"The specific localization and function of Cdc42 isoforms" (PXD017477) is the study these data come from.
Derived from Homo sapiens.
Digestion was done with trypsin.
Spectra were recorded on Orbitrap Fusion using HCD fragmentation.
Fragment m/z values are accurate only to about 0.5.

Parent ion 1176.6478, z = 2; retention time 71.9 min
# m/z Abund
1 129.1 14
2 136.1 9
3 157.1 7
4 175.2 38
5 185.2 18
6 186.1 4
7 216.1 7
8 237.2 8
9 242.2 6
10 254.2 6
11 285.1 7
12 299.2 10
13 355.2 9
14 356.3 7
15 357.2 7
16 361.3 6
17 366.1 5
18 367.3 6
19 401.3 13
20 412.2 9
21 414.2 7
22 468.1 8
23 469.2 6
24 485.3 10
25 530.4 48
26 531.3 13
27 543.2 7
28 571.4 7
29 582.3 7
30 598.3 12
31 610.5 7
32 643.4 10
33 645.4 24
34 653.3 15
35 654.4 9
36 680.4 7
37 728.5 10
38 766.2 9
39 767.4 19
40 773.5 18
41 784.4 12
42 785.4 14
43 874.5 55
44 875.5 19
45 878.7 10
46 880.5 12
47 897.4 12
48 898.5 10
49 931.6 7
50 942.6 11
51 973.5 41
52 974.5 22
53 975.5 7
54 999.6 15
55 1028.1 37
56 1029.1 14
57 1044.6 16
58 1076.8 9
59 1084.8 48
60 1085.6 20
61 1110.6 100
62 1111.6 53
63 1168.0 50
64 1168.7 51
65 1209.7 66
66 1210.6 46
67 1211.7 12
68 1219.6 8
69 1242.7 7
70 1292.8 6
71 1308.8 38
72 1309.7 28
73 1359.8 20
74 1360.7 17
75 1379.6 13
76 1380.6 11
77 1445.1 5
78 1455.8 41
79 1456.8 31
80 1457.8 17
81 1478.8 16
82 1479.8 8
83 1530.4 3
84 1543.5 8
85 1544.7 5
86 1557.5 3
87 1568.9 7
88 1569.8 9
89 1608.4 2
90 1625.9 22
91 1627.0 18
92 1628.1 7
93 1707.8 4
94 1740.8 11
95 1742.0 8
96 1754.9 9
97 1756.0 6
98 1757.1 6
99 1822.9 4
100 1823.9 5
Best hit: IALGNEEGLFVVHVTKDEIIR (99%)
Mods: none
Mass error: -1.6 ppm
Bond coverage: 18 of 20
From protein: Serine/threonine-protein kinase MRCK alpha (CDC42BPA, Q5VT25)
Protein positions: 1241-1261
Taxon: Homo sapiens
Peak assignments: {"y1": 175.2, "y3": 401.3, "y4": 530.4, "y5": 645.4, "y6": 773.5, "y7": 874.5, "y8": 973.5, "y9": 1110.6, "y10": 1209.7, "y11": 1308.8, "y12": 1455.8, "y12++": 728.5, "y13": 1568.9, "y14": 1625.9, "y15": 1754.9, "y16++": 942.6, "y17++": 999.6, "y18++": 1028.1, "y19++": 1084.8, "b2": 185.2, "b4": 355.2, "b5": 469.2, "b6": 598.3, "b8": 784.4, "b9": 897.4, "b10": 1044.6, "b12": 1242.7, "b13": 1379.6, "b14": 1478.8, "b16": 1707.8, "b17": 1822.9, "b8-H2O": 766.2, "b8-NH3": 767.4, "b9-NH3": 880.5, "precursor-H2O++": 1168.0, "y4 isotope": 531.3, "y7 isotope": 875.5, "y8 isotope": 974.5, "y9 isotope": 1111.6, "y10 isotope": 1210.6, "y11 isotope": 1309.7, "b13 isotope": 1380.6, "y12 isotope": 1456.8, "b14 isotope": 1479.8, "y14 isotope": 1627.0, "y15 isotope": 1756.0, "b17 isotope": 1823.9}